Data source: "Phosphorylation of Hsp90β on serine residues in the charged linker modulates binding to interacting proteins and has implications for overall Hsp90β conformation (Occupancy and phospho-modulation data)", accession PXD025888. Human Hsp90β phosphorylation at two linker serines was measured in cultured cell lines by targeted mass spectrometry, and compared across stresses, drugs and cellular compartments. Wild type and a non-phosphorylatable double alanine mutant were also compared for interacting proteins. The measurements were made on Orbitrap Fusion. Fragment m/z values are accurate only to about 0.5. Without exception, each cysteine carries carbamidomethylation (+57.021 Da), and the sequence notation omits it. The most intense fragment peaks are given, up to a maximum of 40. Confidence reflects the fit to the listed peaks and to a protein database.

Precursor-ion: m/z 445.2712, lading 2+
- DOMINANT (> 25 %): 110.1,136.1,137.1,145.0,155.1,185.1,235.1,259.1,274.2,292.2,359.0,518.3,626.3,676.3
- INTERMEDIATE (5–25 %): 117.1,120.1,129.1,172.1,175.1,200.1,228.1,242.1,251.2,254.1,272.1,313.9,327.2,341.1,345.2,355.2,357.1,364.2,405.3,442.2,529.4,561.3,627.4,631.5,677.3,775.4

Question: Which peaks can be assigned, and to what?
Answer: imm. H (110.1), a2 (117.1), b2 (145.0), y1 (155.1), b3-17 (242.1), b3 (259.1), y2-18 (274.2), y2 (292.2), b4-17 (355.2), y3 (405.3), y4 (518.3), y5 (631.5)

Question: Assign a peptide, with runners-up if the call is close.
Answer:
1) SGNILLHK[Label:13C(6)15N(2)] [0.99]

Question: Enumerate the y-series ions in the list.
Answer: y1, y2, y3, y4 and y5.

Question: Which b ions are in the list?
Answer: b2 and b3.

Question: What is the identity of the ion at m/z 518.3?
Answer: m/z: 518.3 | Ion: y4 | Description: the last 4 residues (LLHK), charge 1+